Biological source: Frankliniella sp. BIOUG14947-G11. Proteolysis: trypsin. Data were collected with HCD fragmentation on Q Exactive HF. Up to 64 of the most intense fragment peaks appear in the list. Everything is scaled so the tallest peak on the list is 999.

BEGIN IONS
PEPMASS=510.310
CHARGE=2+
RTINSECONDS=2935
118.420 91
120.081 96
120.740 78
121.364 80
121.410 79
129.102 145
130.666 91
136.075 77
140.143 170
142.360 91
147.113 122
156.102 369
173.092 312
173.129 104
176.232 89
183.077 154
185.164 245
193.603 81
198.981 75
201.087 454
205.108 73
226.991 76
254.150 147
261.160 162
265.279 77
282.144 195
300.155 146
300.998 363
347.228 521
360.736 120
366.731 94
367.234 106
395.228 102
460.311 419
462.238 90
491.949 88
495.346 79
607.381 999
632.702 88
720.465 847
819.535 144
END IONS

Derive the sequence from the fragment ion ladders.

The precursor sits at m/z 510.310 with charge 2+, so the neutral mass is 1018.605 Da.

Take water plus a proton (19.018) as the start and read the y series from the C-terminus:
y1 147.113: +128.095 = K
y ion 347.228: +200.115 = a gap, perhaps L/I + S, or T + V
y ion 460.311: +113.083 = L/I
y ion 607.381: +147.070 = F
y ion 720.465: +113.084 = L/I
y ion 819.535: +99.070 = V
From the final y ion to the full peptide (MH+): 200.08 = a gap, perhaps A + E, or C + P

b series read N-terminus first; origin at a proton (1.007):
b2 201.087: +200.080 = a gap, perhaps A + E, or C + P
b3 300.155: +99.068 = V

Putting the steps together: (200.080 Da)VLFL(200.115 Da)K. This is not a full sequence. I and L are not distinguished.

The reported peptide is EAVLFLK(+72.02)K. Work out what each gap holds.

EA accounts for the 200.080 gap (calc. 200.080).
K(+72.02) accounts for the 200.115 gap (calc. 200.116).
Total: 1018.606 Da calculated, 1018.605 Da from the precursor.

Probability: 0.90
Interpreted peaks:
120.081,Imm-F
129.102,y1-H2O
147.113,y1
173.092,a2
183.077,b2-H2O
201.087,b2
261.160,internal-LF
282.144,b3-H2O
300.155,b3
347.228,y2
360.736,y5 2+
395.228,b4-H2O
460.311,y3
607.381,y4
720.465,y5
819.535,y6